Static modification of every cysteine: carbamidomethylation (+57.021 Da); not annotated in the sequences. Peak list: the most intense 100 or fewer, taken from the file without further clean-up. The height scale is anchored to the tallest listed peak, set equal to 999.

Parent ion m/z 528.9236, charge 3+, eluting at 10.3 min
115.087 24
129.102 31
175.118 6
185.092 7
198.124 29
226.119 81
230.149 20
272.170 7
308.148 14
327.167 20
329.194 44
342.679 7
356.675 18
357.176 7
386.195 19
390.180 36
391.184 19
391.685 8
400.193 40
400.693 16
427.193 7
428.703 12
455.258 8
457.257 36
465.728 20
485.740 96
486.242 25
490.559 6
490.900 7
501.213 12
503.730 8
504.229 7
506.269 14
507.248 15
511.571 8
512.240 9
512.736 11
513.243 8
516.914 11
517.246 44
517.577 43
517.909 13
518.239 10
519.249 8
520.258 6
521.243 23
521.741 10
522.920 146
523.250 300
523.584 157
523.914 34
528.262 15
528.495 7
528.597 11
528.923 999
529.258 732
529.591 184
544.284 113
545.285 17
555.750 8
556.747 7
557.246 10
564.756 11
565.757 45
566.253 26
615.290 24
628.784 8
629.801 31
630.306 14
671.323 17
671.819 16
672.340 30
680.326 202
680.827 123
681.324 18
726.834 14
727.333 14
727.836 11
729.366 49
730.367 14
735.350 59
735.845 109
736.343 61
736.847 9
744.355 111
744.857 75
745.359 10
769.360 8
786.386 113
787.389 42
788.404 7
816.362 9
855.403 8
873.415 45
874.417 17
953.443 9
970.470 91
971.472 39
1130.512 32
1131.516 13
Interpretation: PQTKCPSGGQSQGPR [almost certain]
Modifications: only the fixed ones; Molecular formula: C63H105N23O23S; Cleavages seen: 14 of 14; Order taken from the database: none
Peak annotations:
175.118 → y_1
185.092 → int PS
198.124 → a_2
226.119 → b_2
230.149 → int TK
272.170 → y_2
308.148 → b_5 2+
327.167 → b_3
329.194 → y_3
356.675 → b_6 2+
357.176 → b_6 2+ M+1
390.180 → int TKC
391.184 → int TKC M+1
400.193 → b_7 2+
400.693 → b_7 2+ M+1
427.193 → int PSGGQ
428.703 → b_8 2+
455.258 → b_4
457.257 → y_4
485.740 → y_10 2+
486.242 → y_10 2+ M+1
512.240 → b_10-H2O 2+
512.736 → b_10-NH3 2+
518.239 → int QTKC
521.243 → b_10 2+
521.741 → b_10 2+ M+1
522.920 → precursor-H2O 3+
523.250 → precursor-NH3 3+
523.584 → precursor-NH3 3+ M+1
523.914 → precursor-NH3 3+ M+2
528.923 → precursor 3+
529.258 → precursor 3+ M+1
529.591 → precursor 3+ M+2
544.284 → y_5
545.285 → y_5 M+1
555.750 → b_11-H2O 2+
557.246 → y_11-NH3 2+
564.756 → b_11 2+
565.757 → y_11 2+
566.253 → y_11 2+ M+1
615.290 → b_5
628.784 → b_12 2+
629.801 → y_12 2+
630.306 → y_12 2+ M+1
671.323 → y_13-H2O 2+
671.819 → y_13-H2O 2+ M+1
672.340 → y_6
680.326 → y_13 2+
680.827 → y_13 2+ M+1
681.324 → y_13 2+ M+2
729.366 → y_7
730.367 → y_7 M+1
735.350 → y_14-H2O 2+
735.845 → y_14-NH3 2+
736.343 → y_14-NH3 2+ M+1
736.847 → y_14-NH3 2+ M+2
744.355 → y_14 2+
744.857 → y_14 2+ M+1
745.359 → y_14 2+ M+2
769.360 → y_8-NH3
786.386 → y_8
787.389 → y_8 M+1
855.403 → y_9-H2O
873.415 → y_9
874.417 → y_9 M+1
953.443 → y_10-NH3
970.470 → y_10
971.472 → y_10 M+1
1130.512 → y_11
1131.516 → y_11 M+1

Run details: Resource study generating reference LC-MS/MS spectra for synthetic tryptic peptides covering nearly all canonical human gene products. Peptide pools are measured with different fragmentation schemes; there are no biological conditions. Sample conditions: run type: standard. The experiment used HCD for fragmentation. Source: synthetic peptides.